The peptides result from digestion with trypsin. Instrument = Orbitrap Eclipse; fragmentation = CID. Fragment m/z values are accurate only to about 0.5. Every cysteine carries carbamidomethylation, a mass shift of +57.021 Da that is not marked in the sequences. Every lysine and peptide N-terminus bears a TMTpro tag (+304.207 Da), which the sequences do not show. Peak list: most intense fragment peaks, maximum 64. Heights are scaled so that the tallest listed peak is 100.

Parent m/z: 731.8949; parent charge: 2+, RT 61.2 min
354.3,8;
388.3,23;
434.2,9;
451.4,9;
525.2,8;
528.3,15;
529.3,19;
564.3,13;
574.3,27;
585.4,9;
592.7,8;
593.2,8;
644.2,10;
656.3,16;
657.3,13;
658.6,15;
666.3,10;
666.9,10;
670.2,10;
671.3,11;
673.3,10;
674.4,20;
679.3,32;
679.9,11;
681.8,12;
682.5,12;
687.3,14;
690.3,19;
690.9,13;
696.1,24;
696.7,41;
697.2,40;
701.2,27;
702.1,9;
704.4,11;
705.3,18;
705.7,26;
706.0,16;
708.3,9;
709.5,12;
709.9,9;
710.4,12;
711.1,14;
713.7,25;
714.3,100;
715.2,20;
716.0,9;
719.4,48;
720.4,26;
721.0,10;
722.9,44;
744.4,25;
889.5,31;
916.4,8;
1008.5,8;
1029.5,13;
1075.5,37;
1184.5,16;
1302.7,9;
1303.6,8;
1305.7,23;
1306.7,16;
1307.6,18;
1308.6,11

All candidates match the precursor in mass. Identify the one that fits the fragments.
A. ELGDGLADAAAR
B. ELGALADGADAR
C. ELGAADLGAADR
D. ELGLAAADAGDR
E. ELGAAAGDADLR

Option: A; peptide: ELGDGLADAAAR.

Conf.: 99%
Identified fragments: 719.4 is b4, 722.9 is p-18^2+, 1075.5 is b8, 889.5 is b6, 574.3 is y6, 720.4 is b4 isotope, 744.4 is y8, 388.3 is y4, 529.3 is b2-18, 687.3 is y7, 1029.5 is y11, 434.2 is b1, 916.4 is y10